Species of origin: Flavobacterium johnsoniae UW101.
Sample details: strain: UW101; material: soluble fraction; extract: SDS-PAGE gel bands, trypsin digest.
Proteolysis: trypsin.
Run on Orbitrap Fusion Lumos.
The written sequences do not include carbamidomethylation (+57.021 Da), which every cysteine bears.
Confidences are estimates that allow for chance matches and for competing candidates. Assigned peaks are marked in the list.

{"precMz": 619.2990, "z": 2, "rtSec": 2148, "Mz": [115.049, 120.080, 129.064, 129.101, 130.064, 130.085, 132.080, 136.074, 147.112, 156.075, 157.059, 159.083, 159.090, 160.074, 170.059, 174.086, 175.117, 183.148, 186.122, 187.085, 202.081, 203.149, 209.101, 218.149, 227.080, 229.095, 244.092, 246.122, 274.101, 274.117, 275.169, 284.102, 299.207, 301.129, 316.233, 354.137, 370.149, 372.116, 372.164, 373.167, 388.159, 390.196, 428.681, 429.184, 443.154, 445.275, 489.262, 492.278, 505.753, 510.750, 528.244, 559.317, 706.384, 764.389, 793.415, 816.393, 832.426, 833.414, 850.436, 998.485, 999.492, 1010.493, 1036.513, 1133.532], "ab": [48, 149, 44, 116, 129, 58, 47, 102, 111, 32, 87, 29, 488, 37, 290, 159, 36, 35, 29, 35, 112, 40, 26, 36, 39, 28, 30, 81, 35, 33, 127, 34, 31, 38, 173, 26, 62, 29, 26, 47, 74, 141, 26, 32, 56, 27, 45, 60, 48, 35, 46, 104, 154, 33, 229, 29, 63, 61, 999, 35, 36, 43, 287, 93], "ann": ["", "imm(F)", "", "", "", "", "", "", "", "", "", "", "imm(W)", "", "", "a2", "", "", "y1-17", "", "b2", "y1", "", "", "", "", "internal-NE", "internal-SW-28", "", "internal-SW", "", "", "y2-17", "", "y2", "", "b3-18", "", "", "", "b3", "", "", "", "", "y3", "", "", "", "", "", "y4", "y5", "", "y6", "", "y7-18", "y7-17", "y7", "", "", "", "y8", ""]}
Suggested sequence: NSWGSFNELR(me2) - 90%
Organism: Flavobacterium johnsoniae
Precursor neutral mass: 1236.583 Da
Residues the ladder does not order: N1-S2